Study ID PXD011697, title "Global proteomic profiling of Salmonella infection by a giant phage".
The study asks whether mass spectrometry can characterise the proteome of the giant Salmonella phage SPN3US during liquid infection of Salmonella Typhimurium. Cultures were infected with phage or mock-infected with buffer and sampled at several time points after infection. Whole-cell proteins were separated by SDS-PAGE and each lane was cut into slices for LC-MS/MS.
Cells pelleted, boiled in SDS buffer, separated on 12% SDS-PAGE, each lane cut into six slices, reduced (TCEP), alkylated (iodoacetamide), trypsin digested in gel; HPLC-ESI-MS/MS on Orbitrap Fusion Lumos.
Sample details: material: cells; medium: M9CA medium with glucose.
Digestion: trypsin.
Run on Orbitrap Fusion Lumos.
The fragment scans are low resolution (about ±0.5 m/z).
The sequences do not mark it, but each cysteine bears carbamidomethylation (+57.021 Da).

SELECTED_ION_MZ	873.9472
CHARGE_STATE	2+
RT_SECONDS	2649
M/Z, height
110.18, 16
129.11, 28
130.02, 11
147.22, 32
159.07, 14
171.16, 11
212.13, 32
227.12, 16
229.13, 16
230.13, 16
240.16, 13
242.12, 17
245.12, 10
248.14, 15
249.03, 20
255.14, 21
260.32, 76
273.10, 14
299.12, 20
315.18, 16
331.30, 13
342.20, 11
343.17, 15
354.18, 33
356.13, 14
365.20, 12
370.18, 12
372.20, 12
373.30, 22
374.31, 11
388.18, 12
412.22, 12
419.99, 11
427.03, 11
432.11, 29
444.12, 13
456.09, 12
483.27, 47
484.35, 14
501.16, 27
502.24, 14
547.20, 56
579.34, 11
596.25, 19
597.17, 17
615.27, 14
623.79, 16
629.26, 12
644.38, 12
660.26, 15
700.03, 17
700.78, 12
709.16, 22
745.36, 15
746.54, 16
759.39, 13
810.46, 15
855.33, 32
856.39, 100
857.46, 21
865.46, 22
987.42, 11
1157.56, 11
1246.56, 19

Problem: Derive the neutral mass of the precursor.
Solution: 1745.880 Da; that is (m/z − 1.00728) times 2.

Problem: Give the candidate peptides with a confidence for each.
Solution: ASATGLGGTDQKIDGDLK
Estimated probability: 0.99
Other contenders: none in contention

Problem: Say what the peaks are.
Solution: 147.22 is y1, 260.32 is y2, 432.11 is y4, 547.20 is y5, 660.26 is y6, 1246.56 is y12, 623.79 is y12^2, 759.39 is y15^2, 159.07 is b2, 230.13 is b3, 331.30 is b4, 388.18 is b5, 501.16 is b6, 615.27 is b8, 129.11 is y1-18, 242.12 is y2-18, 212.13 is b3-18, 370.18 is b5-18, 483.27 is b6-18, 484.35 is b6-18+i

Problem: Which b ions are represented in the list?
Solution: b2, b3, b4, b5, b6 and b8.